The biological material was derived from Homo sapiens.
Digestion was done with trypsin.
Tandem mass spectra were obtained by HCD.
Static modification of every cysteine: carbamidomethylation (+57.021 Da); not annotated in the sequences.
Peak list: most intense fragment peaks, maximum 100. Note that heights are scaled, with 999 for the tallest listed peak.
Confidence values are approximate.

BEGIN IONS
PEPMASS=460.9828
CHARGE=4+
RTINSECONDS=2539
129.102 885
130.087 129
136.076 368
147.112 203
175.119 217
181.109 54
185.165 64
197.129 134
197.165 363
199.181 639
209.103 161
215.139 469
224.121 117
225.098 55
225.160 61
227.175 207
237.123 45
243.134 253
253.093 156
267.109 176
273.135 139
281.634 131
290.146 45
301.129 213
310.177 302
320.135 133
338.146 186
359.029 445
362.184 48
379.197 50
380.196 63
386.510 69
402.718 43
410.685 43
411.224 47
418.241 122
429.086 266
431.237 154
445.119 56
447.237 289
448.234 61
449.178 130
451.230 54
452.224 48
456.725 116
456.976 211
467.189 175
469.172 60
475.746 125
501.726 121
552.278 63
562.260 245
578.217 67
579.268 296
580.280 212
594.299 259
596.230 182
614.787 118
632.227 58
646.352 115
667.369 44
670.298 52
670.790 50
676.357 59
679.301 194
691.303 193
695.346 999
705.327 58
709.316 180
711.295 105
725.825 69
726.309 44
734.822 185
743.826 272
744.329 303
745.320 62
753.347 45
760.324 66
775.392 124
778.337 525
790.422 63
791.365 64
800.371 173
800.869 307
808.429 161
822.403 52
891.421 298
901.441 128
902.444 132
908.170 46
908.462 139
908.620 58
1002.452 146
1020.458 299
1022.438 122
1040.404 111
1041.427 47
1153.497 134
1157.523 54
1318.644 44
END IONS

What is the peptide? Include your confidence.
KILEEAHELSEDHYK
Estimated probability: 99%

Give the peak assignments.
147.112 (y1+); 310.177 (y2+); 447.237 (y3+); 224.121 (y3++); 562.260 (y4+); 281.634 (y4++); 691.303 (y5+); 778.337 (y6+); 891.421 (y7+); 1020.458 (y8+); 1157.523 (y9+); 579.268 (y9++); 386.510 (y9+++); 614.787 (y10++); 679.301 (y11++); 743.826 (y12++); 800.371 (y13++); 411.224 (b7++); 475.746 (b8++); 129.102 (y1-H2O+); 130.087 (y1-NH3+); 760.324 (y6-H2O+); 1002.452 (y8-H2O+); 501.726 (y8-H2O++); 670.298 (y11-H2O++); 670.790 (y11-NH3++); 734.822 (y12-H2O++); 791.365 (y13-H2O++); 225.160 (b2-NH3+); 667.369 (b6-NH3+); 402.718 (b7-NH3++); 456.725 (parent-NH3++++); 320.135 (internal-EAH-H2O); 338.146 (internal-EAH); 451.230 (internal-AHEL); 467.189 (internal-EEAH); 136.076 (immonium Y); 456.976 (parent-NH3++++ isotope); 744.329 (y12++ isotope); 800.869 (y13++ isotope)

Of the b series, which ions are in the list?
b7 and b8.

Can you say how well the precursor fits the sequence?
m/z (calc) = 460.9823; error = +1.0 ppm.